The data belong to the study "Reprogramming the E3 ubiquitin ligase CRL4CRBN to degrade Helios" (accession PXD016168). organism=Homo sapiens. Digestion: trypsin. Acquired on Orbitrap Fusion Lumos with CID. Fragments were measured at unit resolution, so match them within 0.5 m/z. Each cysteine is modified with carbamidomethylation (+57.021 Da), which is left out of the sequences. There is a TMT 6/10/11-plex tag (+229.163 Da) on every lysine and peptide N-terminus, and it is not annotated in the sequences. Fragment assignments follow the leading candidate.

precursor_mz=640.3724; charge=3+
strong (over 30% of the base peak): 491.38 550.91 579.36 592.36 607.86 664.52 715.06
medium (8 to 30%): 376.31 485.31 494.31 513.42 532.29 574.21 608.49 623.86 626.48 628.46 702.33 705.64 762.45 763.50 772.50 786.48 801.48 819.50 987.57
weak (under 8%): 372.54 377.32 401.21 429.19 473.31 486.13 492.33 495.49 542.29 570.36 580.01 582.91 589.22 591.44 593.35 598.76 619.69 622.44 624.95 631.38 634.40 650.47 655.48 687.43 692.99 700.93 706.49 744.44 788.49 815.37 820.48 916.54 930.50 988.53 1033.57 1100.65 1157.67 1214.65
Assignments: 376.31 = y1 +K; 491.38 = y2 +D; 592.36 = y3 +T; 762.45 = y5 +GL; 819.50 = y6 +G; 513.42 = b3 +VAI; 626.48 = b4 +I; 786.48 = b5 +C; 930.50 = b7 +GS; 987.57 = b8 +G; 494.31 = b8++; 1100.65 = b9 +L; 550.91 = b9++; 1157.67 = b10 +G; 579.36 = b10++; 1214.65 = b11 +G; 607.86 = b11++; 664.52 = b12++ +L; 715.06 = b13++ +T; 772.50 = b14++ +D; 473.31 = y2-H2O; 687.43 = y4-H2O; 744.44 = y5-H2O; 801.48 = y6-H2O; 608.49 = b4-H2O; 570.36 = b10-H2O++; 485.31 = b8-H2O++ or a3; 377.32 = y1 isotope; 492.33 = y2 isotope; 593.35 = y3 isotope; 763.50 = y5 isotope; 820.48 = y6 isotope; 988.53 = b8 isotope
Sequence: VAIICGSGLGGLTDK
Estimated probability: 99%
Close rivals: none close
PTMs: only the fixed ones; Formula: C78[13C]8H149N19[15N]2O25S; Bonds covered: 11 of 14; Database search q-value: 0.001; Protein match: Purine nucleoside phosphorylase (PNP, P00491); Cleavage: one end was not made by the enzyme; Order not shown by the fragments: V1-I3, G6-S7